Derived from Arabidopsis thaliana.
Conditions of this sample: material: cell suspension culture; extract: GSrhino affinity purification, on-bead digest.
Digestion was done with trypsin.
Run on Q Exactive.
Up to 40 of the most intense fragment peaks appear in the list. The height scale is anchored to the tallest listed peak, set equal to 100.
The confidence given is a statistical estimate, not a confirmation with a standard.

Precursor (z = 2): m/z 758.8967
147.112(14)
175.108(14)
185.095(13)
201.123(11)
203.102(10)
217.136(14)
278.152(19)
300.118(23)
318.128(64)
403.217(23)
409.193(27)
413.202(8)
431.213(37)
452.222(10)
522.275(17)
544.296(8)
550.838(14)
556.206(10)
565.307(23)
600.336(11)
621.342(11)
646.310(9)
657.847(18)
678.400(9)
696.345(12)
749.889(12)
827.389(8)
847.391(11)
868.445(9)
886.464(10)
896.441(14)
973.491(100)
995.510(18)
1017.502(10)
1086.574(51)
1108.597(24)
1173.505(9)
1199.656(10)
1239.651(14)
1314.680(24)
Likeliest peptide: TTDLISQHVIMMK (prob. 0.99)
Theoretical neutral mass: 1515.7789 Da | Backbone bonds with an ion: 10 of 12 | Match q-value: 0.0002 | Observed mass: 1515.779 Da | Order not shown by the fragments: Q7-H8
Matched peaks: y1 = 147.112, a2 = 175.108, internal-IS = 201.123, b2 = 203.102, y2 = 278.152, b3-H2O = 300.118, b3 = 318.128, a4 = 403.217, y3 = 409.193, b4-H2O = 413.202, b4 = 431.213, internal-SQHV = 452.222, y4 = 522.275, b5 = 544.296, y10²⁺ = 600.336, y5 = 621.342, y11²⁺ = 657.847, p-H2O²⁺ = 749.889, a8 = 868.445, y7 = 886.464, b8 = 896.441, y8 = 973.491, b9 = 995.510, y9 = 1086.574, b10 = 1108.597, y10 = 1199.656, y11 = 1314.680